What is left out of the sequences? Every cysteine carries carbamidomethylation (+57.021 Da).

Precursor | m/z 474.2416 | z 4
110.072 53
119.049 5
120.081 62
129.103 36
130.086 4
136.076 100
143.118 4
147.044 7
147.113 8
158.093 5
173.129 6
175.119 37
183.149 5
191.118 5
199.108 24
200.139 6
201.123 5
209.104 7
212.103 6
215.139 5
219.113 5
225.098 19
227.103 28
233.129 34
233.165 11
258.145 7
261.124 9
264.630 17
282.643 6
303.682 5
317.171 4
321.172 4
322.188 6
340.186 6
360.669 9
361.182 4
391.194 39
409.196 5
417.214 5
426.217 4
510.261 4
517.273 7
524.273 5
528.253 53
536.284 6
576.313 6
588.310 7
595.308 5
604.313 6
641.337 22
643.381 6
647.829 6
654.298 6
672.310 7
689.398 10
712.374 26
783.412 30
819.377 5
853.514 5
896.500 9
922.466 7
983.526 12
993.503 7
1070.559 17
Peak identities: 175.12 y1, 391.19 y3, 528.25 y4, 264.63 y4²⁺, 641.34 y5, 321.17 y5²⁺, 712.37 y6, 783.41 y7, 896.50 y8, 983.53 y9, 1070.56 y10, 604.31 y11²⁺, 647.83 y12²⁺, 261.12 b2, 158.09 y1-NH3, 595.31 y11-H2O²⁺, 233.13 a2, 173.13 int. LS-CO, 199.11 int. PE-CO, 201.12 int. LS, 225.10 int. SH, 227.10 int. PE, 322.19 int. ALH, 340.19 int. PEL, 524.27 int. PPELS, 110.07 H immonium, 136.08 Y immonium
Possible peptides:
- YPPELSHSSLAALHSER (0.99)
PTMs: none | Elemental formula: C83H128N24O27 | Calculated monoisotopic mass: 1892.9381 Da | Precursor error: -0.4 ppm | Matched intensity: 65% | Bond coverage: 12 of 16 | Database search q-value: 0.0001 | Protein match: Genetic suppressor element 1 (GSE1, Q14687) | Residues the ladder does not order: Y1-P2, P3-L5, S15-E16

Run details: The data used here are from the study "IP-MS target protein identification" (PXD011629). Conditions of this sample: material: SDS-PAGE gel band of immunoprecipitate; treatment: immunoprecipitation with monoclonal antibody; extract: antibody pull-down, in-gel digest. Proteolysis: trypsin. Dissociation method: HCD.